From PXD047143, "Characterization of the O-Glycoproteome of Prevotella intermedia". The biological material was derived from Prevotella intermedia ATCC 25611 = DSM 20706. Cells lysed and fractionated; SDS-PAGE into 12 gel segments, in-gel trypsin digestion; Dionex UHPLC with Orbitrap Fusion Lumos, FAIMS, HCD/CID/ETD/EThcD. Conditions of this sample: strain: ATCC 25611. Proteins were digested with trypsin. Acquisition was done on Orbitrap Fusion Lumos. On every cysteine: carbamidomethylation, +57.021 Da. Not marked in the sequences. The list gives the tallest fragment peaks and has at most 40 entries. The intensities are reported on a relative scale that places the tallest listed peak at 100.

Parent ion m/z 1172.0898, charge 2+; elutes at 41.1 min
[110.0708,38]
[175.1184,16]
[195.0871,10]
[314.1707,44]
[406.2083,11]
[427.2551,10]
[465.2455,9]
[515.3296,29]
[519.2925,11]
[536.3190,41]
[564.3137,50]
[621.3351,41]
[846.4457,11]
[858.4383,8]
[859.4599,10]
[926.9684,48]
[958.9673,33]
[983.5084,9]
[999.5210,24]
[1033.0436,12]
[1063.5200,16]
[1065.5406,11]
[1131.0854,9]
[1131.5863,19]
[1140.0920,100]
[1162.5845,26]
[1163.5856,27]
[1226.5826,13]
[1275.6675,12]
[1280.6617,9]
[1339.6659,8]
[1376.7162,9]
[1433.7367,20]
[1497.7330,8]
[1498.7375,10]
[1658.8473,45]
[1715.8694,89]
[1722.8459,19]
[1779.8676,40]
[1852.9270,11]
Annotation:
175.12 y1 +R
515.33 y5
859.46 y8 +NTE
1063.52 y10 +GM[Oxidation]
1226.58 y11 +Y
1339.67 y12 +L
1497.73 y14 +GT
1722.85 y16 +PQ
1779.87 y17 +G
958.97 y18^2 +H
314.17 b3 +VDV
427.26 b4 +L
564.31 b5 +H
621.34 b6 +G
846.45 b8 +PQ
1280.66 b12
999.52 y10-64
1162.58 y11-64
1275.67 y12-64
1376.72 y13-64
1433.74 y14-64
1658.85 y16-64
1715.87 y17-64
1852.93 y18-64
926.97 y18-64^2
536.32 a5
1140.09 precursor-64^2
1163.59 precursor-17^2
195.09 HG internal
465.25 DVLH internal
110.07 imm. H
1498.74 y14 M+1
Suggested sequence: VDVLHGPQGTLYGM[Oxidation]NTEGGLIR, 0.99
Error: -1.6 ppm; Explained intensity: 91%; Bond coverage: 11 of 21; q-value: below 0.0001; Stretches of unproven order: V1-V3, P7-Q8, G9-T10, G13-M14, N15-E17, G18-I21